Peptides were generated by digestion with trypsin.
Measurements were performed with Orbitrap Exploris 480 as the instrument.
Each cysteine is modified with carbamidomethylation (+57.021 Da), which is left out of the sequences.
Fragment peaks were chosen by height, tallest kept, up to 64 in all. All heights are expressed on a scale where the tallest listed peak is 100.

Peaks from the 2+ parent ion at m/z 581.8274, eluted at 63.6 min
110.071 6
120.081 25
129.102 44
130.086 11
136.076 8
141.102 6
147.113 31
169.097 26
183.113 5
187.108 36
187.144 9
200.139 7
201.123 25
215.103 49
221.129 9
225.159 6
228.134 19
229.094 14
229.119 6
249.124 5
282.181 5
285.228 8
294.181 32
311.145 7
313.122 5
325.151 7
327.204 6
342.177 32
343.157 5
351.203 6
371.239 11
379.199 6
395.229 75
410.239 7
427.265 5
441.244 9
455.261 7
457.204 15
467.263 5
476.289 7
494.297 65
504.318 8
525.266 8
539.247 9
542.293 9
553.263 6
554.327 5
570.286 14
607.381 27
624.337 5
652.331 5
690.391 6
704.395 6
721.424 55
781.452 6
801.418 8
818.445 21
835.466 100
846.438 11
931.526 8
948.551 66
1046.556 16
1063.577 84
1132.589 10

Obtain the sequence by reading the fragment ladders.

The neutral mass calculated from the precursor m/z 581.8274 and charge 2+ is 1161.640 Da.

Start at 19.018 (water plus a proton) and follow the y series from the C-terminus:
y1 147.113: +128.095 = K
y2 294.181: +147.068 = F
y3 395.229: +101.048 = T
y4 494.297: +99.068 = V
y5 607.381: +113.084 = L/I
y6 721.424: +114.043 = N
y7 835.466: +114.042 = N
y8 948.551: +113.085 = L/I
y9 1063.577: +115.026 = D
Step from the last y ion to MH+: 99.07 = V

Spectrum assigned to VDLNNIVTFK (calc. 1161.639 Da). These steps cannot tell L from I.

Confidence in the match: 99%
Fragment annotation:
147.113 y1
294.181 y2
395.229 y3
494.297 y4
607.381 y5
721.424 y6
835.466 y7
948.551 y8
1063.577 y9
215.103 b2
129.102 y1-H2O
130.086 y1-NH3
476.289 y4-H2O
704.395 y6-NH3
818.445 y7-NH3
931.526 y8-NH3
1046.556 y9-NH3
539.247 b5-NH3
652.331 b6-NH3
187.108 a2
183.113 internal-VT-H2O
200.139 internal-LN-CO
201.123 internal-VT
221.129 internal-TF-CO
228.134 internal-LN
229.094 internal-NN
229.119 internal-DL
249.124 internal-TF
327.204 internal-NIV
342.177 internal-LNN
441.244 internal-NNIV
455.261 internal-LNNI
457.204 internal-DLNN
120.081 imm(F)